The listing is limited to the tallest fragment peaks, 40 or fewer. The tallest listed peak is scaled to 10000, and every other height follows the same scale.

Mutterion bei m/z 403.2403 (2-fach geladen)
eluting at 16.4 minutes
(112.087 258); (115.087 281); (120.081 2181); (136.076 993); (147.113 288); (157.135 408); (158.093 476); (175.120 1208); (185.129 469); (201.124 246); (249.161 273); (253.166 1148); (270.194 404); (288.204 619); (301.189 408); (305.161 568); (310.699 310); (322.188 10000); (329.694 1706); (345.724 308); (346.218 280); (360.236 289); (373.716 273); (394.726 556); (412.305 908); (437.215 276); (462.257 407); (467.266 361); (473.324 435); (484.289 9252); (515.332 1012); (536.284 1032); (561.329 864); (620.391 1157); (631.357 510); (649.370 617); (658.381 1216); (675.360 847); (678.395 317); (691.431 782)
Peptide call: AGGKGFLR
Confidence in the match: 90%
PTMs: none
Calculated mass: 804.4606 Da
Share of listed intensity explained: 17%
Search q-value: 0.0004
From protein: corrinoid adenosyltransferase (cobO, Q72C81)
Protein positions: 58-65
Fragment assignments:
175.12	y(1)
288.20	y(2)
620.39	y(5)
310.70	y(5)++
631.36	b(7)
270.19	y(2)-H2O
158.09	a(3)
394.73	p-NH3++
112.09	imm R-NH3
120.08	imm F

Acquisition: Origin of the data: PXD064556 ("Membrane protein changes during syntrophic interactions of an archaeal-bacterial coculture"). Species listed for the study: Nitratidesulfovibrio vulgaris str. Hildenborough and Methanococcus maripaludis S2. Conditions of this sample: material: whole cells; medium: CCMA medium, anaerobic, 37 °C; time: stationary phase. The protease used was trypsin. Instrument used: Orbitrap Exploris 480. Fragmentation used: HCD.